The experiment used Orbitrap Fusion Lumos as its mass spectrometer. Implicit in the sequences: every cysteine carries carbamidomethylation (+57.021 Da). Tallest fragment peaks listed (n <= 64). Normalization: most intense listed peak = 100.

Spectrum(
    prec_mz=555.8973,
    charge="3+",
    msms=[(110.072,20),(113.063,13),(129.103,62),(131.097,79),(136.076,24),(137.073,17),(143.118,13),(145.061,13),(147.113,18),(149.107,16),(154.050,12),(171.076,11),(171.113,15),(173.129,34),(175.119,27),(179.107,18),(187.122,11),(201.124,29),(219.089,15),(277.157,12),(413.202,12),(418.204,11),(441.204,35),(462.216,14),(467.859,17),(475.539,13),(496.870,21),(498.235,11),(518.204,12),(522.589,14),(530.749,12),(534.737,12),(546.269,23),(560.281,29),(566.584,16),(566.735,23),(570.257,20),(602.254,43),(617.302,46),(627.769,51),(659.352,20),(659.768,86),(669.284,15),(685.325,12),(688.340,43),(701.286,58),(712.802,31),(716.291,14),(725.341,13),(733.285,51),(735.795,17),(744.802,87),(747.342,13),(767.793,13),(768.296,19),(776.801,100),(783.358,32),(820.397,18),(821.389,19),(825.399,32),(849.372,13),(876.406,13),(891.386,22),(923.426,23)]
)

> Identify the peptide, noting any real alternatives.
LSM(ox)DACM(ox)HAAQNER (confidence 0.99)

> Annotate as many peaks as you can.
immonium H 110.072, a2 173.129, y1 175.119, b2 201.124, y7^2 413.202, y3 418.204, y13^3 518.204, y9-64^2 534.737, y4 546.269, y9^2 566.735, y10-64^2 570.257, y10^2 602.254, y5 617.302, y11-64^2 627.769, y11^2 659.768, y6 688.340, y12-64^2 701.286, y12^2 733.285, y13-64^2 744.802, y13-18^2 767.793, y13-18^2 iso1 768.296, y13^2 776.801, y7 825.399